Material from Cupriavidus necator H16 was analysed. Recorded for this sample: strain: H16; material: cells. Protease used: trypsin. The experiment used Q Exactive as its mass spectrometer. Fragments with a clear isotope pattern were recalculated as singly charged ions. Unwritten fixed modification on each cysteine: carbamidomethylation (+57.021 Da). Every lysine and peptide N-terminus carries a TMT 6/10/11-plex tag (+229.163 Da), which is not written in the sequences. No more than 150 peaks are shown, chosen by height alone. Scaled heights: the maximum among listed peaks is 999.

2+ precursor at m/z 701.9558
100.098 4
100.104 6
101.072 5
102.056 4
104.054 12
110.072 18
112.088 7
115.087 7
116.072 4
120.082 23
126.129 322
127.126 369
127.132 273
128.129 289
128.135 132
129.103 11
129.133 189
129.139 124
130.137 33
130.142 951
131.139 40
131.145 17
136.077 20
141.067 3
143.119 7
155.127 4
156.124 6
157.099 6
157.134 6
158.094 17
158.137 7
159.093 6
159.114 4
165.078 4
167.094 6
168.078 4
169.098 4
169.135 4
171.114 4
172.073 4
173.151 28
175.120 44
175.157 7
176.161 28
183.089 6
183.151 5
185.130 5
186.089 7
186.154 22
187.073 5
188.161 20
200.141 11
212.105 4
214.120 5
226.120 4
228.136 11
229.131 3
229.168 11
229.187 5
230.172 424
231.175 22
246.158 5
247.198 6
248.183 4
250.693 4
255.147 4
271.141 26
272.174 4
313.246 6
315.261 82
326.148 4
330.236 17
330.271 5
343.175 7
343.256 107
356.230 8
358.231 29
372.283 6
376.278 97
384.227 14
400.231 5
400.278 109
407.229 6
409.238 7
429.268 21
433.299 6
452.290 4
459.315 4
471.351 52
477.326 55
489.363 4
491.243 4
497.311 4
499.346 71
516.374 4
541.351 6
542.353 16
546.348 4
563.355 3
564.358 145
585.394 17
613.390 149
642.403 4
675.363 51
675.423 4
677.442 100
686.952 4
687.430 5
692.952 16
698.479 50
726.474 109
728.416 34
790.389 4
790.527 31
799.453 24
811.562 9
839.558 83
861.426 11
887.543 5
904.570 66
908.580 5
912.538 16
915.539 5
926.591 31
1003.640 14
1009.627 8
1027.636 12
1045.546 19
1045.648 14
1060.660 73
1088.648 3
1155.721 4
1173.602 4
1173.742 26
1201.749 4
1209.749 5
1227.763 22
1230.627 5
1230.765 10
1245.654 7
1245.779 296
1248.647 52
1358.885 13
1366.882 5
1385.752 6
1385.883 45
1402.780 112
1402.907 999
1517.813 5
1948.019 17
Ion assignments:
y1	376.278
y2	477.326
y3	564.358
y4	677.442
y5	790.527
y6	904.570
y7	1003.640
y8	1060.660
b1	343.256
b2	400.278
b3	499.346
b4	613.390
b5	726.474
b6	839.558
b7	926.591
b8	1027.636
y2-H2O	459.315
y3-H2O	546.348
y6-NH3	887.543
b7-H2O	908.580
b8-H2O	1009.627
a1	315.261
a2	372.283
a3	471.351
a4	585.394
a5	698.479
a6	811.562
precursor-H2O++	692.952
precursor	1402.907
internal GVN	271.141
internal GVNI	384.227
cleaved tag	230.172
reporter ion	126.129
reporter ion	127.126
reporter ion	127.132
reporter ion	128.129
reporter ion	128.135
reporter ion	129.133
reporter ion	129.139
reporter ion	130.137
reporter ion	130.142
reporter ion	131.139
reporter ion	131.145
cleaved tag M+1	231.175
Assignment: LGVNIISTK (high)
Molecular formula: C58[13C]8H117N13[15N]2O17
Theoretical neutral mass: 1401.8961 Da
Mass error: +0.7 ppm
Intensity explained: 80%
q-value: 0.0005